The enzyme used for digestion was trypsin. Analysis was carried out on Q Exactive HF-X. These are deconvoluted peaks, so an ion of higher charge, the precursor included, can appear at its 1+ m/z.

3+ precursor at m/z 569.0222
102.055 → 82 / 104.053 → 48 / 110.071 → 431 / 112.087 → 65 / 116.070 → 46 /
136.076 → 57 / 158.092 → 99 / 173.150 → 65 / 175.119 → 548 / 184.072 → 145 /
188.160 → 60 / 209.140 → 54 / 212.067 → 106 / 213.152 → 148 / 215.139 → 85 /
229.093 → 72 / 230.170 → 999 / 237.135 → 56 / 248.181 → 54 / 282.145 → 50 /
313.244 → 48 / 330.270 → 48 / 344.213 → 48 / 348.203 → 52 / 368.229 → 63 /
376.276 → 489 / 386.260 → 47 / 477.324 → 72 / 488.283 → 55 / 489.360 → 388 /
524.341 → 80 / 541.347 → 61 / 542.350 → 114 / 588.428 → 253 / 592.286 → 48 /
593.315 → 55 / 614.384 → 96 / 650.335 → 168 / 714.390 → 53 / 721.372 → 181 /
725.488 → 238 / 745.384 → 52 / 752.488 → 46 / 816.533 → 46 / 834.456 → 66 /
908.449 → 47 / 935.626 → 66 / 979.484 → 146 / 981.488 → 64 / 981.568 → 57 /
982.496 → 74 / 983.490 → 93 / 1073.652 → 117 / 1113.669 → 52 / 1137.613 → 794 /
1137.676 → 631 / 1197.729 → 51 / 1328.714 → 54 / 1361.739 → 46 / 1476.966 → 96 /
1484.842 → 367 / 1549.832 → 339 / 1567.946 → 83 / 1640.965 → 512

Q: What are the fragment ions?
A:
| m/z | ion |
|---|---|
| 110.071 | H immonium |
| 212.067 | b2-NH3 |
| 229.093 | b2 |
| 230.170 | cleaved tag |
| 348.203 | int PLH |
| 376.276 | y1 |
| 489.360 | y2 |
| 524.341 | int PSK[+229.1629]-H2O |
| 542.350 | int PSK[+229.1629] |
| 588.428 | y3 |
| 725.488 | y4 |
| 752.488 | int PSK[+229.1629]PL |
| 935.626 | y6 |
| 1476.966 | y9 |

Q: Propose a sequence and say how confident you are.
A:
1. NNPSK[+229.1629]PLHVIK[+229.1629] | secure